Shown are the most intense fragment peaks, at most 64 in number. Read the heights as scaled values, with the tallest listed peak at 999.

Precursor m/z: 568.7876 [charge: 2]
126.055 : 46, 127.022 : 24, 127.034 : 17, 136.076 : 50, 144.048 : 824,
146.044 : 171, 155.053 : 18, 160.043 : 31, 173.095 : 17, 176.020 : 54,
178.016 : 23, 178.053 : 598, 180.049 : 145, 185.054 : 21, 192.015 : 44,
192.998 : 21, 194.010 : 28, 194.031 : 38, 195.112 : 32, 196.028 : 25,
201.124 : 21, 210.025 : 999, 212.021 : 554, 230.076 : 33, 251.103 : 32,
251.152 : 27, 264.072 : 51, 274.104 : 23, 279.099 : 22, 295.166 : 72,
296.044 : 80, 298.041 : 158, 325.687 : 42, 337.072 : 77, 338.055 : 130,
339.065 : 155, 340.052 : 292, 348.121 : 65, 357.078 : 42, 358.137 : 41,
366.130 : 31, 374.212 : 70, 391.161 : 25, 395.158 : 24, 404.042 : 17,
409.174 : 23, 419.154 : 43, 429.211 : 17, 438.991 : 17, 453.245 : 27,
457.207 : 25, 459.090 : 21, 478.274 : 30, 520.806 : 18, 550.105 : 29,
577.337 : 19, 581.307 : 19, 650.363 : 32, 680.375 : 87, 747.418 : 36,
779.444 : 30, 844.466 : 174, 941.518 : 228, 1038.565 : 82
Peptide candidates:
1. DNQVVQLHPS: 60%
Peak assignments: {"y4": 453.245, "y5": 581.307, "y6": 680.375, "y7": 779.444, "b2": 230.076, "b3": 358.137, "b4": 457.207, "a4": 429.211}

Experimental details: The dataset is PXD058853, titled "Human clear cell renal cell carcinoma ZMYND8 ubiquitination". Sample: Homo sapiens. Recorded for this sample: strain: HEK293T; material: cell lysate immunoprecipitate; genotype: overexpression of tagged ZMYND8, ubiquitin and SPOP. Peptides were produced with trypsin as the protease. For these measurements the instrument was LTQ Orbitrap Elite. These are deconvoluted peaks, so an ion of higher charge, the precursor included, can appear at its 1+ m/z.